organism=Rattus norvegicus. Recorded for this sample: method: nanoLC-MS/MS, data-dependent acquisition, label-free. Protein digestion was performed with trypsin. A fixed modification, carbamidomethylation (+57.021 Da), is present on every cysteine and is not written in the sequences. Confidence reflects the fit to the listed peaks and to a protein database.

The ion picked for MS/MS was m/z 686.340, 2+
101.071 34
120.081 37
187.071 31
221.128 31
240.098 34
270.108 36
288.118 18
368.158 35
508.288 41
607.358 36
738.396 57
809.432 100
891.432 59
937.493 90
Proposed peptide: GETFQAMVLYGR
Conf.: 99%
Share of listed intensity explained: 75%
Bond coverage: 7 of 11
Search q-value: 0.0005
Observed mass: 1370.665 Da
Peptide ends: one end was not made by the enzyme
Order taken from the database: G1-E2, L9-R12
Fragment annotation:
  809.432 y7
  937.493 y8
  738.396 y6
  508.288 y4
  120.081 Imm-F
  270.108 b3-H2O
  607.358 y5
  101.071 Imm-Q
  187.071 b2
  288.118 b3